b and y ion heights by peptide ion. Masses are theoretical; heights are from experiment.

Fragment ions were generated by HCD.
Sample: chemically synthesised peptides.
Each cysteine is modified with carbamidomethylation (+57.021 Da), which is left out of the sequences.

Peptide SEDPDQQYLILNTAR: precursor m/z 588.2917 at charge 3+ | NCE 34
[
175.119 100 <y1>
217.082 12 <b2>
461.247 16 <y4>
574.331 24 <y5>
687.415 29 <y6>
800.306 7 <b7>
800.499 18 <y7>
963.369 7 <b8>
963.562 11 <y8>
]

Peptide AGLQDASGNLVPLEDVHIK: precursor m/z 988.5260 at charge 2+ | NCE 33
[
129.066 1 <b2>
147.113 6 <y1>
242.150 18 <b3>
260.197 7 <y2>
370.208 6 <b4>
397.256 27 <y3>
485.235 10 <b5>
496.324 20 <y4>
556.273 4 <b6>
611.351 9 <y5>
643.305 4 <b7>
740.394 7 <y6>
814.369 5 <b9>
853.478 4 <y7>
927.453 11 <b10>
950.531 100 <y8>
1026.521 3 <b11>
1049.599 21 <y9>
1162.683 7 <y10>
1276.726 5 <y11>
1333.747 15 <y12>
1420.779 17 <y13>
1491.817 8 <y14>
1606.844 7 <y15>
]

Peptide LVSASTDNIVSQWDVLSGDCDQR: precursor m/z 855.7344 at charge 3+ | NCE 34
[
175.119 50 <y1>
213.160 15 <b2>
300.192 8 <b3>
303.178 63 <y2>
578.235 35 <y4>
693.262 7 <y5>
750.284 51 <y6>
788.378 19 <b8>
837.316 100 <y7>
901.463 20 <b9>
950.400 59 <y8>
1000.531 10 <b10>
1049.468 18 <y9>
1164.495 27 <y10>
]

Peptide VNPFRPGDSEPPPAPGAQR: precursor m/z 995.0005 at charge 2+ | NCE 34
[
175.119 36 <y1>
214.119 7 <b2>
311.171 6 <b3>
528.289 16 <y5>
614.341 23 <b5>
883.442 97 <b8>
888.445 19 <y17++>
890.484 100 <y9>
1099.517 64 <b10>
1106.559 93 <y11>
1196.569 8 <b11>
1375.660 49 <y14>
1461.712 14 <b14>
]

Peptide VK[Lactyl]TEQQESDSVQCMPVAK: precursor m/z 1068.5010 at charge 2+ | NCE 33
[
147.113 9 <y1>
218.150 32 <y2>
300.192 51 <b2>
317.218 7 <y3>
401.239 22 <b3>
414.271 100 <y4>
545.312 17 <y5>
]

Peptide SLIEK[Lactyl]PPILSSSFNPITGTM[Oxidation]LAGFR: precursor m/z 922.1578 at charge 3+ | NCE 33
[
175.119 27 <y1>
201.123 36 <b2>
314.207 19 <b3>
322.187 4 <b5++>
322.187 4 <y2>
379.209 20 <y3>
443.250 25 <b4>
450.246 9 <y4>
475.781 5 <b8++>
563.330 11 <y5>
590.313 19 <y11++>
643.366 31 <b5>
710.365 7 <y6>
811.413 11 <y7>
837.472 5 <b7>
868.435 38 <y8>
950.556 11 <b8>
969.482 68 <y9>
1061.554 39 <y20++>
1063.640 5 <b9>
1082.566 14 <y10>
1161.612 10 <y21++>
1179.619 100 <y11>
1293.662 17 <y12>
1614.794 5 <y15>
1701.827 5 <y16>
]

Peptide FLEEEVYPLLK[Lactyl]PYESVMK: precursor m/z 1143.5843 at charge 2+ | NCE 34
[
147.113 4 <y1>
261.160 22 <b2>
278.153 7 <y2>
377.222 3 <y3>
390.202 15 <b3>
464.254 12 <y4>
519.245 12 <b4>
593.296 7 <y5>
648.288 14 <b5>
688.878 1 <y11++>
747.356 8 <b6>
756.360 2 <y6>
853.412 100 <y7>
910.419 2 <b7>
1013.508 1 <y16++>
1053.529 24 <y8>
1120.556 2 <b9>
1166.613 14 <y9>
1279.697 3 <y10>
1376.749 61 <y11>
1539.813 19 <y12>
1638.881 3 <y13>
1767.924 2 <y14>
]

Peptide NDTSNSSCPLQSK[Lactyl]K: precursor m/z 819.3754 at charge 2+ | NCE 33
[
147.113 84 <y1>
230.077 34 <b2>
331.125 100 <b3>
347.229 25 <y2>
418.157 20 <b4>
532.200 49 <b5>
]

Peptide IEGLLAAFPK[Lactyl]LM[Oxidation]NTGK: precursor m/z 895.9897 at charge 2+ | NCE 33
[
147.113 12 <y1>
243.134 40 <b2>
300.155 100 <b3>
305.182 5 <y3>
413.239 24 <b4>
419.225 9 <y4>
566.260 16 <y5>
679.344 15 <y6>
879.460 8 <y7>
912.519 62 <b9>
976.513 80 <y8>
1123.582 31 <y9>
1194.619 28 <y10>
1265.656 25 <y11>
1378.740 12 <y12>
]

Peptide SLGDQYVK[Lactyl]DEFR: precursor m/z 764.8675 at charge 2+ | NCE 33
[
175.119 23 <y1>
201.123 41 <b2>
258.145 17 <b3>
322.187 33 <y2>
373.172 10 <b4>
433.224 4 <y6++>
451.230 32 <y3>
501.230 3 <b5>
566.257 39 <y4>
664.294 5 <b6>
766.373 100 <y5>
865.441 100 <y6>
1028.505 100 <y7>
1156.563 30 <y8>
1271.590 17 <y9>
1328.612 85 <y10>
]

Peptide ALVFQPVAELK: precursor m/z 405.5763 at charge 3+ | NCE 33
[
147.113 20 <y1>
185.128 6 <b2>
260.197 6 <y2>
284.197 17 <b3>
559.324 67 <b5>
755.445 54 <b7>
826.482 100 <b8>
]

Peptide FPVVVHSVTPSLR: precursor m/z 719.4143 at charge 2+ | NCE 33
[
175.119 36 <y1>
245.128 27 <b2>
288.203 3 <y2>
344.197 37 <b3>
443.265 30 <b4>
448.751 24 <y8++>
472.288 13 <y4>
498.285 9 <y9++>
542.334 10 <b5>
547.819 9 <y10++>
573.336 15 <y5>
597.354 4 <y11++>
645.880 19 <y12++>
672.404 15 <y6>
679.393 7 <b6>
759.436 63 <y7>
766.425 5 <b7>
896.495 100 <y8>
966.541 3 <b9>
995.563 56 <y9>
1094.632 34 <y10>
1193.700 23 <y11>
]

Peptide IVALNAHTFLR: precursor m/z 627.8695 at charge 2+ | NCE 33
[
175.119 25 <y1>
213.160 49 <b2>
284.197 34 <b3>
288.203 5 <y2>
337.193 6 <y5++>
372.711 4 <y6++>
397.281 1 <b4>
429.733 14 <y7++>
435.271 6 <y3>
486.275 18 <y8++>
511.324 2 <b5>
521.793 34 <y9++>
536.319 17 <y4>
571.327 16 <y10++>
582.361 2 <b6>
673.378 30 <y5>
719.420 1 <b7>
744.415 32 <y6>
858.458 71 <y7>
971.542 34 <y8>
1042.579 100 <y9>
1141.648 9 <y10>
]

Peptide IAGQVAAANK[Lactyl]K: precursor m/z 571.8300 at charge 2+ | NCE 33
[
147.113 4 <y1>
185.128 40 <b2>
242.150 8 <b3>
337.695 1 <y6++>
347.229 17 <y2>
370.208 19 <b4>
387.229 1 <y7++>
451.259 1 <y8++>
461.272 20 <y3>
469.277 5 <b5>
479.769 1 <y9++>
515.288 4 <y10++>
532.309 28 <y4>
603.346 45 <y5>
611.351 1 <b7>
674.383 100 <y6>
682.388 1 <b8>
773.452 59 <y7>
901.510 6 <y8>
958.532 54 <y9>
1029.569 30 <y10>
]